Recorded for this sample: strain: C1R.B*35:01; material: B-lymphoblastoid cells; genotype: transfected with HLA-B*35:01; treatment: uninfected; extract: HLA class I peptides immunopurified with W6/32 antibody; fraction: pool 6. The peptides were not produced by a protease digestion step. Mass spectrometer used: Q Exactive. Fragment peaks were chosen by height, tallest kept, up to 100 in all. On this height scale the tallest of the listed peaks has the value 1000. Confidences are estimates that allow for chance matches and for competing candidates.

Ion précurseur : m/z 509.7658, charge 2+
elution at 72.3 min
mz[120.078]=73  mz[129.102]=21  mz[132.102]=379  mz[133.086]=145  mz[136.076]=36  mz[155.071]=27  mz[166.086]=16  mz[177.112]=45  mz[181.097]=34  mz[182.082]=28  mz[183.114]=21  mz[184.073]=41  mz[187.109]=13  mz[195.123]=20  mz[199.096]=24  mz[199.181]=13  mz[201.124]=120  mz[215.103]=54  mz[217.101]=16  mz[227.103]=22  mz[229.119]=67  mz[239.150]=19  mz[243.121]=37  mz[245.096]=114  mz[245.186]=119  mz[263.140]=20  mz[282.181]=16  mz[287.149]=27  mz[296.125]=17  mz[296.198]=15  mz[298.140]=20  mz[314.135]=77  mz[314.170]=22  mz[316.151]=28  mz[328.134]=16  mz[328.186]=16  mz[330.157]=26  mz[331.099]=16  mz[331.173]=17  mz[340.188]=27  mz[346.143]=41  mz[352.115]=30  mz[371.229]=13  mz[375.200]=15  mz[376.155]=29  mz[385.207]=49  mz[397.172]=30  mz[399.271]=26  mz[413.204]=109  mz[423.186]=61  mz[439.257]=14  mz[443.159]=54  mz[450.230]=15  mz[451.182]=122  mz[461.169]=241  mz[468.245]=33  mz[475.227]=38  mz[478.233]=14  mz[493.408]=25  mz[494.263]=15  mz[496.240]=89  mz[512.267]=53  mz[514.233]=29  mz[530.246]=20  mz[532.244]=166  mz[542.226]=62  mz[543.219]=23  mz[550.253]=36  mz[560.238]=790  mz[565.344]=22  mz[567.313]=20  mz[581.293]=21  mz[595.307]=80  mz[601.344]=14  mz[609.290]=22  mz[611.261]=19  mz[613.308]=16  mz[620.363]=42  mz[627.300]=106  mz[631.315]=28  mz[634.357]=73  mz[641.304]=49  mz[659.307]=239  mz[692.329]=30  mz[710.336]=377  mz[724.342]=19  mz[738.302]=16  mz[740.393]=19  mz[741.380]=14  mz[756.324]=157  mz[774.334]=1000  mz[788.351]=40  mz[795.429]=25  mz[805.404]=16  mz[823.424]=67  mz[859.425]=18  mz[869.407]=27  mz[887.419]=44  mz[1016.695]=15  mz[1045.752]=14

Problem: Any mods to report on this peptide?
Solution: Yes. To report: oxidation on M1.

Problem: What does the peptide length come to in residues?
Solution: The peptide has 9 residues.

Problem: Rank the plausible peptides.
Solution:
  M[Oxidation]PTDVVDLL [very high]

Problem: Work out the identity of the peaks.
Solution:
774.33 b7
560.24 b5
132.10 y1
710.34 b7-CH4SO
461.17 b4
659.31 b6
532.24 a5
756.32 b7-H2O
201.12 DL-CO internal
245.19 y2
245.10 b2
413.20 PTDV internal
627.30 PTDVVD internal
496.24 b5-CH4SO
595.31 b6-CH4SO
314.14 PTD internal
229.12 DL internal
823.42 b8-CH4SO
542.23 b5-H2O
215.10 DV internal
443.16 b4-H2O
887.42 b8
346.14 b3
181.10 b2-CH4SO
397.17 b4-CH4SO
316.15 TDV internal
631.32 a6
869.41 b8-H2O
314.17 DVV internal
298.14 TDV-H2O internal
859.43 a8
296.13 PTD-H2O internal
328.19 VDL internal
217.10 a2
328.13 b3-H2O
187.11 DV-CO internal

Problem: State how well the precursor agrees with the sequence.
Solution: The calculated m/z equals 509.7599; accordingly, the error equals +11.6 ppm.